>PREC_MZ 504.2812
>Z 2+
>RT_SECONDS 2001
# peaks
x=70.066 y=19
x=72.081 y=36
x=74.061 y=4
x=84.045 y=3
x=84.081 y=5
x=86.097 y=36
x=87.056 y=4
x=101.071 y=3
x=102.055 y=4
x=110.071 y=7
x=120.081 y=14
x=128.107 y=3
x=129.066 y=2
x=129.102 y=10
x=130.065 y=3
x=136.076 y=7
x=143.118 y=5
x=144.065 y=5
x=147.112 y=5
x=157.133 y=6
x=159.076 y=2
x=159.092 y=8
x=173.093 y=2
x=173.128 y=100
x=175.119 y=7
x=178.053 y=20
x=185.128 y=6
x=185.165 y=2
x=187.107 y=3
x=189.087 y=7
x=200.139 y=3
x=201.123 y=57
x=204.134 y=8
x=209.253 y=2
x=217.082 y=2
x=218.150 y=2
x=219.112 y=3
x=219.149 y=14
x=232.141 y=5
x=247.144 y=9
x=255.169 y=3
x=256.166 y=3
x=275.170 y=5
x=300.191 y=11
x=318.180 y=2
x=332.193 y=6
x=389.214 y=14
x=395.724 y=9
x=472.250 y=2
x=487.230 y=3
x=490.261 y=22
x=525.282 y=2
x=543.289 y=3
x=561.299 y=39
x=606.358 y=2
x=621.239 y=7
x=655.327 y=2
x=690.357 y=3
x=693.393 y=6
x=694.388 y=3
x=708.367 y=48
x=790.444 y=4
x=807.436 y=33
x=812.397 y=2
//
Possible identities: {"SIVFATGGAGK": 0.99}
Modifications: none
Calculated mass: 1006.5447 Da
Explained intensity: 74%
Cleavages seen: 9 of 10
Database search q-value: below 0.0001
From protein: Succinate dehydrogenase flavoprotein subunit (sdhA, A0A9R0U6C3)
Location: 198-208
Measured neutral mass: 1006.548 Da
Stretches of unproven order: S1-I2
Assigned peaks: {"72.081": "immonium V", "74.061": "immonium T", "84.081": "immonium K-17", "86.097": "immonium L/I", "101.071": "int(GA-28)", "120.081": "immonium F", "129.066": "int(GA)", "129.102": "y1-18", "147.112": "y1", "159.076": "int(TG)", "173.093": "int(AT)", "173.128": "a2", "187.107": "y2-17", "201.123": "b2", "204.134": "y2", "219.112": "int(FA)", "219.149": "int(VF-28)", "247.144": "int(VF)", "275.170": "y3", "300.191": "b3", "318.180": "int(VFA)", "332.193": "y4", "389.214": "y5", "472.250": "y6-18", "490.261": "y6", "543.289": "y7-18", "561.299": "y7", "690.357": "y8-18", "708.367": "y8", "807.436": "y9"}

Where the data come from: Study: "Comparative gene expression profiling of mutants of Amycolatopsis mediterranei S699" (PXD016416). The sample analysed here came from Amycolatopsis mediterranei S699. Recorded for this sample: material: cells. Cleaved with trypsin. These spectra were measured on Q Exactive.